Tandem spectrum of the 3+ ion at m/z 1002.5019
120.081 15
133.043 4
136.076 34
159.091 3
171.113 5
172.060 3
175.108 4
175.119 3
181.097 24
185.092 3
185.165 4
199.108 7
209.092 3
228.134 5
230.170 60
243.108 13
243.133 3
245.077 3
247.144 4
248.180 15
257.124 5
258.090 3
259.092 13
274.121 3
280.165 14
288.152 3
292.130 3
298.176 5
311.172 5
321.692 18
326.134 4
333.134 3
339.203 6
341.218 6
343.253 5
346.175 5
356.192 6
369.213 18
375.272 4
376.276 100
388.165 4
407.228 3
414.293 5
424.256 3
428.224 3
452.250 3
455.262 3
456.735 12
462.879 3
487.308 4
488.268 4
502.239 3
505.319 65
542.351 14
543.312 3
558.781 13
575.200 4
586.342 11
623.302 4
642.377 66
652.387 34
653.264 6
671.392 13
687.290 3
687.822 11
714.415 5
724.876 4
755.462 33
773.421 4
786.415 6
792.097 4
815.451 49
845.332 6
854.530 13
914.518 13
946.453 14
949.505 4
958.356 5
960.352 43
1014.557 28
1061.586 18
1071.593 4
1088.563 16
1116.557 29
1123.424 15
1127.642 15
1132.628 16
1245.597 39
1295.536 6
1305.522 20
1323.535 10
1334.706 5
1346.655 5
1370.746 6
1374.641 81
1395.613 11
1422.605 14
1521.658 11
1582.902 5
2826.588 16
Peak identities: y1 376.28; y2 505.32; y3 652.39; y4 815.45; y5 914.52; y6 1061.59; y7 1132.63; y9 1334.71; b1 343.25; b2 414.29; b3 542.35; b4 671.39; b5 786.42; b6 946.45; b8 1116.56; b9 1245.60; b10 1374.64; y2-H2O 487.31; a8 1088.56; a10 1346.66; GL internal 171.11; PT-H2O internal 181.10; PT internal 199.11; LE internal 243.13; ED internal 245.08; FV internal 247.14; EE internal 259.09; AMA internal 274.12; PTV-H2O internal 280.17; PTV internal 298.18; PTVA internal 369.21; imm. F 120.08; imm. C(cam) 133.04; imm. Y 136.08; cleaved tag 230.17
Proposed peptide: (tmt)-LAQEDC(cam)GLEEPTVAMAFVYFEK(tmt)
Confidence: confident, 99%
Competing matches: n/a
Mass error: -4.3 ppm
Explained intensity: 56%
Cleavages seen: 17 of 21
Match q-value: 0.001
Protein: CDK5 and ABL1 enzyme substrate 1 (CABLES1, Q8TDN4)
Measured neutral mass: 3004.484 Da

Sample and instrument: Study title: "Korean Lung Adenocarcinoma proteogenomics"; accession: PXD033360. Sample species: Homo sapiens. Experimental condition: material: lung tissue; clinical group: never-smoker lung adenocarcinoma without EGFR or ALK alteration; extract: tryptic peptides, high-pH reversed-phase fraction, global proteome; fraction: 10. enzyme=trypsin. Tandem mass spectra were obtained on Q Exactive by means of HCD fragmentation.